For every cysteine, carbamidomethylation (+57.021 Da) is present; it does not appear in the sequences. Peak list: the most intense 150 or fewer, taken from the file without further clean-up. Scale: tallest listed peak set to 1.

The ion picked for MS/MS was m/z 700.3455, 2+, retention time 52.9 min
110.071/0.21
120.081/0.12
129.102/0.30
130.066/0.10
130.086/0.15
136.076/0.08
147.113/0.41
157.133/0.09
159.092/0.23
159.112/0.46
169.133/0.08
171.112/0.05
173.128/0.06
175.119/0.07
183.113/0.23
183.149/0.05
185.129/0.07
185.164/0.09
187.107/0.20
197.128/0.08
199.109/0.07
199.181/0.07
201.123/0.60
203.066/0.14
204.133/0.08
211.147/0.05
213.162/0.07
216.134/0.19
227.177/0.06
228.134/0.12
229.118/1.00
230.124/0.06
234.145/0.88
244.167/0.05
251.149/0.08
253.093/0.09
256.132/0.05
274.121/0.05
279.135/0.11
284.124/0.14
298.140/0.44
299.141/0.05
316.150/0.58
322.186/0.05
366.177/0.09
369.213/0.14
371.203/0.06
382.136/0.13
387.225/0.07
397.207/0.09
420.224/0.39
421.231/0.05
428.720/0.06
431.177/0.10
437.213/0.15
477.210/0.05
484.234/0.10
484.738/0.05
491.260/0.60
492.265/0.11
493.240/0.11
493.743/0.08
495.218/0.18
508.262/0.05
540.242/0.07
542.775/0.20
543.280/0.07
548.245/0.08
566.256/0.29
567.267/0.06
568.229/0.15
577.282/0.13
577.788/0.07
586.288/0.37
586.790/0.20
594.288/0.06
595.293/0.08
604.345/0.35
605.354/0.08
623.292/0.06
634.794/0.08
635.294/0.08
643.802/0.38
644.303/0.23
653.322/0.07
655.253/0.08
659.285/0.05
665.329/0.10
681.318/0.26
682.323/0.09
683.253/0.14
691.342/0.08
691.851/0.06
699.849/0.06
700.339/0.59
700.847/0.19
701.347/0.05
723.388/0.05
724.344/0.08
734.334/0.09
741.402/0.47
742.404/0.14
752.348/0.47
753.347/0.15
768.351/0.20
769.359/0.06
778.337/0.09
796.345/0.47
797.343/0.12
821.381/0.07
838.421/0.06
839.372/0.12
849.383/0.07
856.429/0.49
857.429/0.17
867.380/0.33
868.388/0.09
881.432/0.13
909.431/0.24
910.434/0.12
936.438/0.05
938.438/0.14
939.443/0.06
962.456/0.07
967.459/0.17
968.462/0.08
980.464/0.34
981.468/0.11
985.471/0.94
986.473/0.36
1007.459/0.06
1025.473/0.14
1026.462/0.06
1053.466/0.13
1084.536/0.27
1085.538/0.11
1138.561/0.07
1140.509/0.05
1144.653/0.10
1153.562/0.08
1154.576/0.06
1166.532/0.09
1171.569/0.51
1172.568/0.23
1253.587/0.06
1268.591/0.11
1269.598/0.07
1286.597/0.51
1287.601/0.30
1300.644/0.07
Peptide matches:
1) IDSVEDHLAWSK | 99%
Mods: none
Theoretical neutral mass: 1398.6779 Da
Share of listed intensity explained: 71%
Cleavages seen: 11 of 11
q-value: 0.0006
Observed mass: 1398.676 Da
Specificity: one end was not made by the enzyme
Residues the ladder does not order: none
Fragment ions:
  110.07 immonium H
  129.10 y1-18
  130.09 y1-17
  147.11 y1
  157.13 internal LA-28
  159.09 immonium W
  159.11 internal SV-28
  185.13 internal LA
  187.11 internal SV
  201.12 a2
  203.07 internal DS
  216.13 y2-18
  229.12 b2
  234.15 y2
  251.15 internal HL
  253.09 internal DH
  298.14 b3-18
  299.14 b3-18 isotope
  316.15 b3
  322.19 internal HLA
  366.18 internal DHL
  371.20 y6^2+
  382.14 internal EDH
  397.21 b4-18
  420.22 y3
  421.23 y3 isotope
  428.72 y7^2+
  431.18 internal DSVE
  437.21 internal DHLA
  484.23 y8-18^2+
  484.74 y8-18^2+ isotope
  491.26 y4
  492.27 y4 isotope
  493.24 y8^2+
  493.74 y8^2+ isotope
  495.22 internal EDHL
  508.26 internal HLAW
  542.78 y9^2+
  543.28 y9^2+ isotope
  577.28 y10-18^2+
  577.79 y10-18^2+ isotope
  586.29 y10^2+
  586.79 y10^2+ isotope
  604.35 y5
  634.79 y11-18^2+
  635.29 y11-17^2+
  643.80 y11^2+
  644.30 y11^2+ isotope
  659.29 b6
  691.34 precursor-18^2+
  723.39 y6-18
  741.40 y6
  742.40 y6 isotope
  768.35 a7
  769.36 a7 isotope
  778.34 b7-18
  796.35 b7
  797.34 b7 isotope
  838.42 y7-18
  856.43 y7
  857.43 y7 isotope
  881.43 a8
  909.43 b8
  910.43 b8 isotope
  962.46 b9-18
  967.46 y8-18
  968.46 y8-18 isotope
  980.46 b9
  981.47 b9 isotope
  985.47 y8
  986.47 y8 isotope
  1084.54 y9
  1085.54 y9 isotope
  1153.56 y10-18
  1171.57 y10
  1172.57 y10 isotope
  1253.59 b11
  1268.59 y11-18
  1269.60 y11-18 isotope
  1286.60 y11
  1287.60 y11 isotope

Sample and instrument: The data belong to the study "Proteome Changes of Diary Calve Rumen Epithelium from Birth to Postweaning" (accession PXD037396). The sample derives from Bos taurus. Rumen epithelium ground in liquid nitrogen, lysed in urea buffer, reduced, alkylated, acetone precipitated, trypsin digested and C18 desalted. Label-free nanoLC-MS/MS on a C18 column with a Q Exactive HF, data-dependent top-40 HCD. The protein sample was treated with trypsin for digestion. Instrument: Q Exactive HF, HCD.